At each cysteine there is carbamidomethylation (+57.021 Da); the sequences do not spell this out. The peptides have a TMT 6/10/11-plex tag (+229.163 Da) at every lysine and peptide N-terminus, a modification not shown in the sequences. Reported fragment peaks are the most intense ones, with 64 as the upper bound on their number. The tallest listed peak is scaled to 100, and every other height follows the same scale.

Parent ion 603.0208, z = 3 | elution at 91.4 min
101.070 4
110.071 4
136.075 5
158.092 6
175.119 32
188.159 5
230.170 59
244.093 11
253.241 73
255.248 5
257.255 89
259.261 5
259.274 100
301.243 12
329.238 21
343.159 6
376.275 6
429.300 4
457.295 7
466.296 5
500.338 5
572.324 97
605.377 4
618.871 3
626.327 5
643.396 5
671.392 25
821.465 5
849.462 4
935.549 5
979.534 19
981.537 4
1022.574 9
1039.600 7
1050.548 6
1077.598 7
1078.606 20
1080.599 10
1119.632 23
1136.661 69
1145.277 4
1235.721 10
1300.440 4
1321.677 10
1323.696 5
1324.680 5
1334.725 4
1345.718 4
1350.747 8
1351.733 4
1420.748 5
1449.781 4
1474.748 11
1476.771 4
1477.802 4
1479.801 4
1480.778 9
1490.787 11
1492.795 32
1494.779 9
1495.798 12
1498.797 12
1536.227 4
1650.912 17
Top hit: VQDVPSGKSYLR [99%]
Mods: only the fixed ones
Molecular formula: C75[13C]8H137N19[15N]2O23
Theoretical neutral mass: 1806.0405 Da
Mass error: +0.0 ppm
Intensity explained: 43%
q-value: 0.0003
From protein: Peroxiredoxin 6, 1-Cys peroxiredoxin (MGAL_10B004040, A0A8B6FA66)
Organism: Mytilus galloprovincialis
Observed mass: 1806.041 Da
Order not shown by the fragments: S6-L11
Annotation:
* 175.119 = y1
* 1039.600 = y7
* 1136.661 = y8
* 1235.721 = y9
* 1350.747 = y10
* 329.238 = b1
* 457.295 = b2
* 572.324 = b3
* 671.392 = b4
* 158.092 = y1-17
* 935.549 = y6-17
* 1022.574 = y7-17
* 1119.632 = y8-17
* 301.243 = a1
* 429.300 = a2
* 643.396 = a4
* 343.159 = internal-QDV
* 849.462 = internal-PSGKSY
* 101.070 = imm. Q
* 136.075 = imm. Y
* 230.170 = whole tag

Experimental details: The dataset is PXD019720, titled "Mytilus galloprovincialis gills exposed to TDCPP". Species: Mytilus galloprovincialis. Experimental condition: run type: fraction series; material: gills; mixed conditions: control, solvent control (acetone) and TDCPP 10 µg/L at 7 and 28 days; extract: high pH reversed-phase peptide fraction; fraction: fraction 6. Peptides were produced with trypsin as the protease. The measurements were made on LTQ Orbitrap Elite.